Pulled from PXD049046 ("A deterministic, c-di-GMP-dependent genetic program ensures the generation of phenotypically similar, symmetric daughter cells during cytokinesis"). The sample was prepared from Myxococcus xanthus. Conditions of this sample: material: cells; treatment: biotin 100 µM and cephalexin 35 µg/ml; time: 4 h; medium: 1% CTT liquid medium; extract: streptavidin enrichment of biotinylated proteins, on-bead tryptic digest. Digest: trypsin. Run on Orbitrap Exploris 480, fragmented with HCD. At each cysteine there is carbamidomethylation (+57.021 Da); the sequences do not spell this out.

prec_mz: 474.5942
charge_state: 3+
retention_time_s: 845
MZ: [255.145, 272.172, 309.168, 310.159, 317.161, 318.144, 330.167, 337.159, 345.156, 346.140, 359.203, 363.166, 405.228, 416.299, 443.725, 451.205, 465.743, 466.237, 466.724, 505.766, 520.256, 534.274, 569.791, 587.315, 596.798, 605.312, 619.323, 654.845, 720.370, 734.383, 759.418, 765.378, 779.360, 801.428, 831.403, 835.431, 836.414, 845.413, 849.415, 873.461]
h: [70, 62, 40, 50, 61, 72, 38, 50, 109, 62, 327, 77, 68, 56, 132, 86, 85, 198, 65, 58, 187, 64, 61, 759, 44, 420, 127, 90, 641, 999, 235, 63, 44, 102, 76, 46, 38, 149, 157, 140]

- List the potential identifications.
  {"LVAAGHNPMDIKR": "99%"}

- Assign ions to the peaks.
  y3 (416.299), y8++ (505.766), y9++ (534.274), y10++ (569.791), y11-NH3++ (596.798), y11++ (605.312), y12++ (654.845), y6 (759.418), y7 (873.461)
Probable second peptide in the scan: VETVDMVR, 2+, precursor 474.74. Ions: b3 (330.167), y3 (405.228), y4 (520.256), y5 (619.323), y6 (720.370), y7 (849.415)